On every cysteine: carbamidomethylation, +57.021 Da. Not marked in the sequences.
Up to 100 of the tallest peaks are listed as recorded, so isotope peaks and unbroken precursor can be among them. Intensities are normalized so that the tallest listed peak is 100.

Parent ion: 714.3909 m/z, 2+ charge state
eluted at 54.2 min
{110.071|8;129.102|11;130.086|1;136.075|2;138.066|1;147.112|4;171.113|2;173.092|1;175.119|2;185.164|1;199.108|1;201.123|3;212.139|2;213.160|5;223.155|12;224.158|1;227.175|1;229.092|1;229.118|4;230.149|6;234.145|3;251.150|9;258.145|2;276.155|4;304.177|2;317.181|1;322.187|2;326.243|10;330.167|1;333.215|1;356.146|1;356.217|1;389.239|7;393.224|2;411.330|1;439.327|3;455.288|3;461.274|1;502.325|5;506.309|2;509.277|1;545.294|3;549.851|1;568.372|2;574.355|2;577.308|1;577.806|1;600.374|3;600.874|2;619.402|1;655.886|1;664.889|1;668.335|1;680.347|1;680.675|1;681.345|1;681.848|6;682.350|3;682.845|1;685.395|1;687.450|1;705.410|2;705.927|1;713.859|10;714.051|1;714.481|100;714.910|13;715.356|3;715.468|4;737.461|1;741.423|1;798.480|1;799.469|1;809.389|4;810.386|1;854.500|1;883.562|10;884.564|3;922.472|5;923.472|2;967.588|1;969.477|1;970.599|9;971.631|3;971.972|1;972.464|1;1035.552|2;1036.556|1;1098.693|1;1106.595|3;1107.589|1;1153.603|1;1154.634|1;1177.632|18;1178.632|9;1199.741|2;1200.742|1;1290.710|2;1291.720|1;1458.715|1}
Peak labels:
| m/z | ion |
|---|---|
| 175.12 | y(1) +R |
| 809.39 | y(7) |
| 922.47 | y(8) +L |
| 1035.55 | y(9) +I |
| 1106.60 | y(10) +A |
| 1177.63 | y(11) +A |
| 1290.71 | y(12) +I |
| 251.15 | b(2) +HI |
| 322.19 | b(3) +A |
| 393.22 | b(4) +A |
| 506.31 | b(5) +I |
| 509.28 | y(9)-H2O^2 |
| 304.18 | b(3)-H2O |
| 223.16 | a(2) |
| 110.07 | immonium H |
| 136.08 | immonium Y |
| 224.16 | a(2) isotope |
| 810.39 | y(7) isotope |
| 923.47 | y(8) isotope |
| 1036.56 | y(9) isotope |
| 1107.59 | y(10) isotope |
| 1178.63 | y(11) isotope |
| 1291.72 | y(12) isotope |
Best hit: HIAAILGTQNYAR (very high)
PTMs: none
Molecular formula: C63H102N20O18
Precursor error: -0.6 ppm
Share of listed intensity explained: 24%
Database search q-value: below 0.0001
Observed mass: 1426.767 Da

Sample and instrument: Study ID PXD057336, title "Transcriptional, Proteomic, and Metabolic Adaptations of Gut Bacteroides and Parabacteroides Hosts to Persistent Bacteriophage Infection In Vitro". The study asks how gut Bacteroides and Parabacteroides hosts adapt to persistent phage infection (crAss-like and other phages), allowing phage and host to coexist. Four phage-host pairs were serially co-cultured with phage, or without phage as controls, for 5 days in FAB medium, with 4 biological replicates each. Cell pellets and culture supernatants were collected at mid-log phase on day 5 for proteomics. Proteolysis was carried out with trypsin. Measured on Orbitrap Exploris 480 (HCD).